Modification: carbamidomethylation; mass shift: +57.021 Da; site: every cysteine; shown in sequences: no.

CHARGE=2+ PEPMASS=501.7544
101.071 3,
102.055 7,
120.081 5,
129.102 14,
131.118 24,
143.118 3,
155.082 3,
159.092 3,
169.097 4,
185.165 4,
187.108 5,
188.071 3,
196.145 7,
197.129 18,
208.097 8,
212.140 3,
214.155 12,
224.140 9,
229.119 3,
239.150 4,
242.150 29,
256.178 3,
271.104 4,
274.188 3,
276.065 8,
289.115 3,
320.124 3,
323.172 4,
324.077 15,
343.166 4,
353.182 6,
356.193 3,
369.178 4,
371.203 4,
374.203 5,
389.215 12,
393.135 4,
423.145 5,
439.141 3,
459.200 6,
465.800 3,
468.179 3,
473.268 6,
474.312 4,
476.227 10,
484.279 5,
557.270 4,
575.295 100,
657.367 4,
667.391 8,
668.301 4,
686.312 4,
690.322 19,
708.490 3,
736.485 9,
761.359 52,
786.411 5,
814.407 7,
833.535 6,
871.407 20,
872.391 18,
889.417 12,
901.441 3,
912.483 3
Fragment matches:
ion	m/z
Q immonium	101.071
W immonium	159.092
a2	214.155
b2-H2O	224.140
b2	242.150
int. VR	256.178
y2	320.124
int. DVR	371.203
y3-NH3	459.200
y3	476.227
y4	575.295
y5	690.322
y6	761.359
y7-H2O	871.407
y7-NH3	872.391
y7	889.417
Rank 1: LQADVRDW [99%]
Elemental formula: C44H67N13O14; Intensity explained: 52%; Cleavages seen: 6 of 7; Protein match: Transmembrane protein (CELE_W05F2.3, Q9TYT8); Residues: 137-144; Protein's organism: Caenorhabditis elegans

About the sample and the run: Material from Caenorhabditis elegans was analysed. The sample was digested using chymotrypsin.